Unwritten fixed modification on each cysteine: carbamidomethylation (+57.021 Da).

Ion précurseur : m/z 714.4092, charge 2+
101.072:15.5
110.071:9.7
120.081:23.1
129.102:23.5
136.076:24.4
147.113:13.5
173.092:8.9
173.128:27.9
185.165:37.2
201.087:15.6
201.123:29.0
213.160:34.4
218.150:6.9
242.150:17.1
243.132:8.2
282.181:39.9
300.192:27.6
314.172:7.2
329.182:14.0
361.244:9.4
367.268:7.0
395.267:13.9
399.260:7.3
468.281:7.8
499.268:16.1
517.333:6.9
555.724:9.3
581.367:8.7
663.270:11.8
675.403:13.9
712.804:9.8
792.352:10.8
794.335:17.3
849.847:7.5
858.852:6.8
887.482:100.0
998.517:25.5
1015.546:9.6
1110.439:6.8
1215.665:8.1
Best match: VLSIQPDGTGVTIK, secure
Formula: C63H110N16O21 | Precursor mass error: +0.5 ppm | Matched intensity: 69%
Annotated peaks:
101.072:15.5 immonium Q
110.071:9.7 unassigned
120.081:23.1 unassigned
129.102:23.5 y1-H2O
136.076:24.4 unassigned
147.113:13.5 y1
173.092:8.9 unassigned
173.128:27.9 internal-LS-CO
185.165:37.2 a2
201.087:15.6 unassigned
201.123:29.0 internal-LS
213.160:34.4 b2
218.150:6.9 unassigned
242.150:17.1 internal-IQ
243.132:8.2 unassigned
282.181:39.9 b3-H2O
300.192:27.6 b3
314.172:7.2 unassigned
329.182:14.0 internal-SIQ
361.244:9.4 y3
367.268:7.0 unassigned
395.267:13.9 b4-H2O
399.260:7.3 unassigned
468.281:7.8 unassigned
499.268:16.1 y10-H2O(2+)
517.333:6.9 y5
555.724:9.3 unassigned
581.367:8.7 unassigned
663.270:11.8 unassigned
675.403:13.9 y7
712.804:9.8 unassigned
792.352:10.8 unassigned
794.335:17.3 unassigned
849.847:7.5 unassigned
858.852:6.8 unassigned
887.482:100.0 y9
998.517:25.5 y10-NH3
1015.546:9.6 y10
1110.439:6.8 unassigned
1215.665:8.1 y12

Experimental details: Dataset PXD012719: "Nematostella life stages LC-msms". Sample organism: Nematostella vectensis. The digestion used trypsin. The spectra come from Q Exactive, and fragmentation was by HCD.